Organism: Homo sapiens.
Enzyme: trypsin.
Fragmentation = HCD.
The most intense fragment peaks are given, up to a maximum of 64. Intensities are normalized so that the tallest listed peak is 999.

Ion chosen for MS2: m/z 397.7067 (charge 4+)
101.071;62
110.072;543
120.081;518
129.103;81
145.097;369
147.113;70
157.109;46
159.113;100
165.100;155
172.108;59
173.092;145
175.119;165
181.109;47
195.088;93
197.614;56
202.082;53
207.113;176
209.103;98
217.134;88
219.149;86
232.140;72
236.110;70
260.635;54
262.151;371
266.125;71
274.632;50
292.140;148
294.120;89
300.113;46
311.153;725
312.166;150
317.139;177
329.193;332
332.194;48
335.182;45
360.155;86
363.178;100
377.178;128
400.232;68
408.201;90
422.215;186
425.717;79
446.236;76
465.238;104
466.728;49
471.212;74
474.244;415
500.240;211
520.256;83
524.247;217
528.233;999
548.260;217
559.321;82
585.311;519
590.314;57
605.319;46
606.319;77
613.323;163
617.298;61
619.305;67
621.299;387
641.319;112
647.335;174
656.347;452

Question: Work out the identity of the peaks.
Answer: y1 (175.12), y2 (232.14), y3 (329.19), y3++ (165.10), y4 (400.23), y7 (585.31), y8 (656.35), y10++ (425.72), y11++ (474.24), b2 (317.14), b4 (471.21), b4++ (236.11), b5 (528.23), b6 (641.32), b9++ (466.73), y1-H2O (157.11), y3-NH3 (312.17), b2-NH3 (300.11), b14-H2O++ (621.30), a5 (500.24), a6 (613.32), int HA-CO (181.11), int GH (195.09), int HA (209.10), int GHA (266.13), int PGH (292.14), int PGHA (363.18), immonium H (110.07)

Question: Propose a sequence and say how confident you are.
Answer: RC(cam)PGGLPGHAGGAAPGR
Estimated confidence: 99%
Not ruled out: none close